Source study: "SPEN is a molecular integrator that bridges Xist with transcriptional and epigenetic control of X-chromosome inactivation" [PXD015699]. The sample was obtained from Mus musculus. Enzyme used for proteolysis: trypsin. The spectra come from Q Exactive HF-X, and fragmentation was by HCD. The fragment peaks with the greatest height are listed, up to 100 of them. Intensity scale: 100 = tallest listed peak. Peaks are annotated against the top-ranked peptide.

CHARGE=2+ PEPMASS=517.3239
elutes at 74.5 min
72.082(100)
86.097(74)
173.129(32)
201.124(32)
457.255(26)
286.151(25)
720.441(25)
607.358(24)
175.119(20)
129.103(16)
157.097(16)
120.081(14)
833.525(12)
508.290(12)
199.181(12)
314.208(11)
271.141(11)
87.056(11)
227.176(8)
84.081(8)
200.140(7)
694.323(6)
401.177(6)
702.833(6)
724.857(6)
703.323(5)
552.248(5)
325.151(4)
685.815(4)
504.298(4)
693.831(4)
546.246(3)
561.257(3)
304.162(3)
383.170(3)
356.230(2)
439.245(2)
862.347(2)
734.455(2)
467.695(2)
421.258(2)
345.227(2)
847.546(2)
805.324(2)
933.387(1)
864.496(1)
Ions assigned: 175.119 [y1 +R], 421.258 [y3 +FV], 508.290 [y4 +S], 607.358 [y5 +V], 720.441 [y6 +L], 833.525 [y7 +I], 201.124 [b2 +SL], 314.208 [b3 +I], 173.129 [a2], 199.181 [int. LI-CO], 227.176 [int. LI], 72.082 [immonium V], 86.097 [immonium L/I], 120.081 [immonium F]
Likeliest peptide: SLILVSFVR
Est. probability: 99%
PTMs: none
Chemical formula: C49H84N12O12
Error: +0.1 ppm
Intensity explained: 66%
Bonds covered: 6 of 8
Protein match: DNA replication ATP-dependent helicase/nuclease DNA2 (Dna2, Q6ZQJ5)
Taxon: Mus musculus
Residues the ladder does not order: S1-L2, F7-V8